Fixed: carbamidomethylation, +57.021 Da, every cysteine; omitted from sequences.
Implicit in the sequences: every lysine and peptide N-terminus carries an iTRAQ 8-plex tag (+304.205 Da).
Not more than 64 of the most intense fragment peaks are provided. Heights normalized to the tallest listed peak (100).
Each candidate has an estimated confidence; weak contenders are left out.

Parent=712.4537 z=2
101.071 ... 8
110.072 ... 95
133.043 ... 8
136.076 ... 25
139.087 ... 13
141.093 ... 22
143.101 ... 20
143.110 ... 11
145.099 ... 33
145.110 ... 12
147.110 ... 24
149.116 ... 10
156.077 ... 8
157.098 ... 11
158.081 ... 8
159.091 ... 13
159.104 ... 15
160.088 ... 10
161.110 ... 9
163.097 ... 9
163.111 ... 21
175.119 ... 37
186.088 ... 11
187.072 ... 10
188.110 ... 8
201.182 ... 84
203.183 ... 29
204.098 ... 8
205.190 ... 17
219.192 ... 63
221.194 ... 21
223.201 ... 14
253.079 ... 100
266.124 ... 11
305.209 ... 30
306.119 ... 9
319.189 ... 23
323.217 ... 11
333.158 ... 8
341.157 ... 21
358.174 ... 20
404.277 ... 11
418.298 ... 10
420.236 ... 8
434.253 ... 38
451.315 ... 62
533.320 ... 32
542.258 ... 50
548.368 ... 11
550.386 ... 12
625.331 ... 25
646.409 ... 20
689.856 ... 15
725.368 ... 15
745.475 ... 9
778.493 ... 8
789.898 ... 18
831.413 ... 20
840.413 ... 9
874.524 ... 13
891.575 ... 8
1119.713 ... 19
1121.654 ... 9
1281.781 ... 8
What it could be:
1. EVIVEVK: almost certain
Modifications: only the fixed ones | Formula: C51[13C]14H114N14[15N]2O18 | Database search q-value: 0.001
Fragment ions: 451.315: y1, 550.386: y2, 778.493: y4, 891.575: y5, 434.253: b1, 533.320: b2, 646.409: b3, 745.475: b4, 874.524: b5, 305.209: intact tag

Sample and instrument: The sample was prepared from Penaeus vannamei. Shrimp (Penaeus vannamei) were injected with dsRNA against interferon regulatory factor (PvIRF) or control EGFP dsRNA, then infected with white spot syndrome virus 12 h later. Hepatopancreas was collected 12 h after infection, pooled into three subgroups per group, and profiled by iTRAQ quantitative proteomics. Recorded for this sample: material: hepatopancreas; treatment: white spot syndrome virus infection; time: 12 h post infection. Digestion was done with trypsin. Which instrument? Q Exactive HF.